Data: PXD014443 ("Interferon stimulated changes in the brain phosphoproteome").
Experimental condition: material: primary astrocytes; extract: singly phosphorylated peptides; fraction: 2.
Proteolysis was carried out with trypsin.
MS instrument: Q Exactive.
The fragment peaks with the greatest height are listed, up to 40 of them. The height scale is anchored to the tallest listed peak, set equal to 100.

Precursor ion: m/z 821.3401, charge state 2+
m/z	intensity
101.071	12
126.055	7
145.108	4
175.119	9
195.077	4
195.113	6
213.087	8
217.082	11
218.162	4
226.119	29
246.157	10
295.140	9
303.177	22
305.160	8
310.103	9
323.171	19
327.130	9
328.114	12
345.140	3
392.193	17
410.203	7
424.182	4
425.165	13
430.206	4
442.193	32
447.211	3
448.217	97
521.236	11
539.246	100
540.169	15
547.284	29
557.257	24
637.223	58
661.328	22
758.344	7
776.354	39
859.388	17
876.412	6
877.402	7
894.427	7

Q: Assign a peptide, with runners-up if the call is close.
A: [+144.1021]-TSDVNDTQPPQS[+79.9663]E [near certain, 99%]

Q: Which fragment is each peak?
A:
Imm-Q 101.071
tag ion 145.108
internal PP 195.113
y2-H3PO4 217.082
a1 218.162
internal QP 226.119
b1 246.157
internal QPP 323.171
y3-H3PO4 345.140
b3-H2O 430.206
y4-H3PO4 442.193
b3 448.217
y5-H3PO4 539.246
y4 540.169
b4 547.284
y5 637.223
b5 661.328
b6-H2O 758.344
b6 776.354
b7-H2O 859.388
b7 877.402

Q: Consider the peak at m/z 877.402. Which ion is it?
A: m/z 877.402 is assigned as b7, that is, the first 7 residues (TSDVNDT), charge 1+.

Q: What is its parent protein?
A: Myosin-10 (Myh10, Q61879), residues 1964 to 1976.

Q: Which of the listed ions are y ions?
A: y4 and y5.

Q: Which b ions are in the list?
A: b1, b3, b4, b5, b6 and b7.